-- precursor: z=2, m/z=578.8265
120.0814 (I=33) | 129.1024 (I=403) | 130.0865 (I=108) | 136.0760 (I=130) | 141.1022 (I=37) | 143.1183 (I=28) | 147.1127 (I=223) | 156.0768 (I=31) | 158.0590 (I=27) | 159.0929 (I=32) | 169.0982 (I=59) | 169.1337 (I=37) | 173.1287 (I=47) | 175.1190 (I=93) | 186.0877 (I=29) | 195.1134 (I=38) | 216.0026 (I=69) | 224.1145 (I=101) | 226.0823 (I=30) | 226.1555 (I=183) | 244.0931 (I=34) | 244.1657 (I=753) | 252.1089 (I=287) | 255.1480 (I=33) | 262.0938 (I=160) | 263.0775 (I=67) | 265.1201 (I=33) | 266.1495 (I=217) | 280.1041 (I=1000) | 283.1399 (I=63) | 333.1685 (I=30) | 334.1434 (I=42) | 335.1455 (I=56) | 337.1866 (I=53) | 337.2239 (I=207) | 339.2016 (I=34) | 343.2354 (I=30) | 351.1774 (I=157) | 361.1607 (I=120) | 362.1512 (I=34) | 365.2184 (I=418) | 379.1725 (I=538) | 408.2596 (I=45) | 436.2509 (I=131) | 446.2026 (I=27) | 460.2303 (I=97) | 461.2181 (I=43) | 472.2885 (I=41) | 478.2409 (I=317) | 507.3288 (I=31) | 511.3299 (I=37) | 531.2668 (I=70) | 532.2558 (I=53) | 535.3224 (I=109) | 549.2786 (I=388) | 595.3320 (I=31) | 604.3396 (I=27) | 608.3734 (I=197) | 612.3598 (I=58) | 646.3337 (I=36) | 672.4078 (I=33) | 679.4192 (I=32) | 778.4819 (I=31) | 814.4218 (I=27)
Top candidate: (+27.99)-NHVVAPPAVPK
Estimated confidence: moderate, 70%
Close rivals: something else [very low, 30%]
Measured neutral mass: 1155.638 Da
Ion assignments:
120.0814 (I=33) "none" | 129.1024 (I=403) "y(1)-H2O" | 130.0865 (I=108) "y(1)-NH3" | 136.0760 (I=130) "none" | 141.1022 (I=37) "int AP-CO" | 143.1183 (I=28) "none" | 147.1127 (I=223) "y(1)" | 156.0768 (I=31) "none" | 158.0590 (I=27) "none" | 159.0929 (I=32) "none" | 169.0982 (I=59) "int AP" | 169.1337 (I=37) "none" | 173.1287 (I=47) "none" | 175.1190 (I=93) "none" | 186.0877 (I=29) "none" | 195.1134 (I=38) "int PP" | 216.0026 (I=69) "none" | 224.1145 (I=101) "none" | 226.0823 (I=30) "none" | 226.1555 (I=183) "y(2)-H2O" | 244.0931 (I=34) "none" | 244.1657 (I=753) "y(2)" | 252.1089 (I=287) "a(2)" | 255.1480 (I=33) "none" | 262.0938 (I=160) "b(2)-H2O" | 263.0775 (I=67) "b(2)-NH3" | 265.1201 (I=33) "none" | 266.1495 (I=217) "int APP" | 280.1041 (I=1000) "b(2)" | 283.1399 (I=63) "none" | 333.1685 (I=30) "none" | 334.1434 (I=42) "none" | 335.1455 (I=56) "none" | 337.1866 (I=53) "int APPA" | 337.2239 (I=207) "none" | 339.2016 (I=34) "none" | 343.2354 (I=30) "y(3)" | 351.1774 (I=157) "a(3)" | 361.1607 (I=120) "b(3)-H2O" | 362.1512 (I=34) "none" | 365.2184 (I=418) "int VAPP" | 379.1725 (I=538) "b(3)" | 408.2596 (I=45) "none" | 436.2509 (I=131) "none" | 446.2026 (I=27) "none" | 460.2303 (I=97) "b(4)-H2O" | 461.2181 (I=43) "b(4)-NH3" | 472.2885 (I=41) "none" | 478.2409 (I=317) "b(4)" | 507.3288 (I=31) "none" | 511.3299 (I=37) "none" | 531.2668 (I=70) "b(5)-H2O" | 532.2558 (I=53) "b(5)-NH3" | 535.3224 (I=109) "none" | 549.2786 (I=388) "b(5)" | 595.3320 (I=31) "none" | 604.3396 (I=27) "none" | 608.3734 (I=197) "y(6)" | 612.3598 (I=58) "none" | 646.3337 (I=36) "b(6)" | 672.4078 (I=33) "none" | 679.4192 (I=32) "y(7)" | 778.4819 (I=31) "y(8)" | 814.4218 (I=27) "b(8)"

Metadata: Sample details: material: conidial surface peptides (trypsin shaving); medium: potato dextrose agar. Protease: trypsin. Acquisition instrument: Q Exactive HF.